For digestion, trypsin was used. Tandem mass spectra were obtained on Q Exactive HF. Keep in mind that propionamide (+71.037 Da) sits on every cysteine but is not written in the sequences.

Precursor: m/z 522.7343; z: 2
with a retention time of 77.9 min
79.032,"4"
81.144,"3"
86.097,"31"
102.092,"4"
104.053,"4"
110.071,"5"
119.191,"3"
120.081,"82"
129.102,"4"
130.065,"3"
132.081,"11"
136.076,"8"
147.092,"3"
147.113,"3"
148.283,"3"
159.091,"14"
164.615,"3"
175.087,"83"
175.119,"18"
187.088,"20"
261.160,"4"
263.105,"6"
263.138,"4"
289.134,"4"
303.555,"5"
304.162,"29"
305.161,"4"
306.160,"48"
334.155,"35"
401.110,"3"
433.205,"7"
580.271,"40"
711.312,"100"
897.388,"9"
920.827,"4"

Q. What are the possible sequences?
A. {"FWMFEER": 0.99}

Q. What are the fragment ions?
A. 175.119 is y1, 304.162 is y2, 433.205 is y3, 580.271 is y4, 711.312 is y5, 897.388 is y6, 334.155 is b2, 306.160 is a2, 104.053 is Imm-M, 120.081 is Imm-F, 159.091 is Imm-W

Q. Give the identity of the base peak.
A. The peak at m/z 711.312 comes from y5, that is, the last 5 residues (MFEER), charge 1+.

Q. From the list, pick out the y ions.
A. y1, y2, y3, y4, y5 and y6.

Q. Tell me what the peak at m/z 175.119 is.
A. m/z 175.119, ion y1, the last residue (R), charge 1+.

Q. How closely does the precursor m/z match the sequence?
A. The error is +0.5 ppm relative to the theoretical m/z of 522.7340.